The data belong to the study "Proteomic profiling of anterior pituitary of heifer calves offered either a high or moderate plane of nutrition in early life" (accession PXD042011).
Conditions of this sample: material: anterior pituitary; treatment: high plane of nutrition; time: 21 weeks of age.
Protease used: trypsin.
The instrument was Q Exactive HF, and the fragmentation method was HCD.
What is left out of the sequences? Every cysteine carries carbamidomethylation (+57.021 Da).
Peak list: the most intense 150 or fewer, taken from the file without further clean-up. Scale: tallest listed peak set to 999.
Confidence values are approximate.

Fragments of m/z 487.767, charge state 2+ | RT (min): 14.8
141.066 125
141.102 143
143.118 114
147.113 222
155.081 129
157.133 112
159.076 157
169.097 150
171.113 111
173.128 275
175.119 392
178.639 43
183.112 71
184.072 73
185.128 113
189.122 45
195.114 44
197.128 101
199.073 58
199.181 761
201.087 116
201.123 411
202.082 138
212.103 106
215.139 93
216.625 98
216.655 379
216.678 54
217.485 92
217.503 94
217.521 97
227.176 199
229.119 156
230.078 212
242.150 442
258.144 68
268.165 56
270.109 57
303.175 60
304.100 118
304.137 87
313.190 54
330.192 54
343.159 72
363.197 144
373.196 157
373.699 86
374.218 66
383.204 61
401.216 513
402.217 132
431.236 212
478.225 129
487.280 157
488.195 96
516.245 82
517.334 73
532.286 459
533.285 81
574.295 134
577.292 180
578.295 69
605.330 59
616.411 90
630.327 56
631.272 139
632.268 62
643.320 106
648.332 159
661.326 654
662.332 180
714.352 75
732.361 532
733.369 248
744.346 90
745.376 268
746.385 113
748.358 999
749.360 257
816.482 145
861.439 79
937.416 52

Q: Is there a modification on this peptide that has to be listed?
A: No modifications to list.

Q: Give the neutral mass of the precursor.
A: It comes to 973.519 Da, via (m/z − 1.00728) × 2.

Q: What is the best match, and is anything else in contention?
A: LLSSSSPQR
ID confidence: 99%
Other contenders: none

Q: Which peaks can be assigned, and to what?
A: y(7) = 748.358; a(2) = 199.181; y(6) = 661.326; y(1) = 175.119; y(7) M+1 = 749.360; b(2) = 227.176; y(6) M+1 = 662.332; y(5) = 574.295; y(6)-H2O = 643.320; y(8) = 861.439; y(3)-NH3 = 383.204; y(2) = 303.175

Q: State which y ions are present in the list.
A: y1, y2, y5, y6, y7 and y8.